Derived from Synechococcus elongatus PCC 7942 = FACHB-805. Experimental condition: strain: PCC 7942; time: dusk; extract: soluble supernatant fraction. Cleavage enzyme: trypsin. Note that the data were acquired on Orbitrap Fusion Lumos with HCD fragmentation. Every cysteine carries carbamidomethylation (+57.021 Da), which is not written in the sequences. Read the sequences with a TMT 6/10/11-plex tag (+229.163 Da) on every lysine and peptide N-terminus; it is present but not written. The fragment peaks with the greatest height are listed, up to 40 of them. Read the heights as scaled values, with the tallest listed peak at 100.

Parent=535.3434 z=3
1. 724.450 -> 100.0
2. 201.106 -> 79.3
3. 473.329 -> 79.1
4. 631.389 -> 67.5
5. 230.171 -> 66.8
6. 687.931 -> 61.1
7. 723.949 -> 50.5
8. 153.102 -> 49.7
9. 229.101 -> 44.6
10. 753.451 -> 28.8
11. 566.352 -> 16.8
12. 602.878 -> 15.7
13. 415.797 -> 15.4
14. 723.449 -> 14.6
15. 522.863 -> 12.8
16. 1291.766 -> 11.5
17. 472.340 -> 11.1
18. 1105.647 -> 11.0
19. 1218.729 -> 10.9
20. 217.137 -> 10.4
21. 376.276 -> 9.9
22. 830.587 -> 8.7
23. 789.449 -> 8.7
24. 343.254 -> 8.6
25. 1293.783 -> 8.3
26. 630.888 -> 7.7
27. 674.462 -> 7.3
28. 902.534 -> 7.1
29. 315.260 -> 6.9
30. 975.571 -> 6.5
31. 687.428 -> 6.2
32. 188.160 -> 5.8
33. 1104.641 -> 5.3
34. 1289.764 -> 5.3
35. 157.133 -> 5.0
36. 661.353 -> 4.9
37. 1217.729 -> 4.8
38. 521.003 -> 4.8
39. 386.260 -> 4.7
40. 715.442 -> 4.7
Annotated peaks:
376.276  y1
473.329  y2
830.587  y3
415.797  y3++
472.340  y4++
522.863  y5++
602.878  y6++
631.389  y7++
343.254  b1
661.353  b4
566.352  b6++
315.260  a1
230.171  whole tag
Sequence: LGCTIKPK, probability 99%
Molecular formula: C64[13C]12H133N14[15N]3O17S
Matched intensity: 36%
Bond coverage: 7 of 7
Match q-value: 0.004
Source protein: Ribulose bisphosphate carboxylase large chain (cbbL, Q31NB3)
Position in protein: 167-174
Species: Synechococcus elongatus
Observed mass: 1603.008 Da
Termini: one end was not made by the enzyme
Order not shown by the fragments: none